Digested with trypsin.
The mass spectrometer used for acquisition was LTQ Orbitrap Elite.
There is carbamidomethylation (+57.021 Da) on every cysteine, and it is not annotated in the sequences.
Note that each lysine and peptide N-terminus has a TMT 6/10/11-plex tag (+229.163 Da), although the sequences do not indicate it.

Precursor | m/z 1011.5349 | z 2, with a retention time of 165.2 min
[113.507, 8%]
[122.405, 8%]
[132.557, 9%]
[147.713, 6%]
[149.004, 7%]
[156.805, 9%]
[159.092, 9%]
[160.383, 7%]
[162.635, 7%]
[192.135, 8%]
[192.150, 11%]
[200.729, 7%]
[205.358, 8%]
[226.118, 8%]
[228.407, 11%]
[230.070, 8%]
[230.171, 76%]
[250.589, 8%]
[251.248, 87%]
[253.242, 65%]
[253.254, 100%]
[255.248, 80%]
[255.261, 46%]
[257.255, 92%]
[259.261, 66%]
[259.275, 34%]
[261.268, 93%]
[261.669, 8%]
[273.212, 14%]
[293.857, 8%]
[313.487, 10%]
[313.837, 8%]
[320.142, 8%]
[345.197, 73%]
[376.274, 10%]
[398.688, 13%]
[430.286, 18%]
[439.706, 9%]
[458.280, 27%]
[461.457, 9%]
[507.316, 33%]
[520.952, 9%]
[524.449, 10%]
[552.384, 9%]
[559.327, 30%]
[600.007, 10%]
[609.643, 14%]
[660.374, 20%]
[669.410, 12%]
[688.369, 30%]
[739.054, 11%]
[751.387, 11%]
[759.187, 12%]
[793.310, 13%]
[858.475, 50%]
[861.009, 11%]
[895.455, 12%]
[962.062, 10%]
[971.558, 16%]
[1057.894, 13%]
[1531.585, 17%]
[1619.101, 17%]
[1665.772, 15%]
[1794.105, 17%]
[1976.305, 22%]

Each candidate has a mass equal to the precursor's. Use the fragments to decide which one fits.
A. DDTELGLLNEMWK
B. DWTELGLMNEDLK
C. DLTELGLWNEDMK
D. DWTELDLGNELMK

C
Totals of matched b and y ions: 2 for A, 2 for B, 9 for C and 3 for D.

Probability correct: 0.99
Peaks accounted for:
159.09,imm. W
230.17,whole tag
345.20,b1
376.27,y1
430.29,a2
458.28,b2
507.32,y2
559.33,b3
660.37,a4
688.37,b4
751.39,y4
858.48,b6
971.56,b7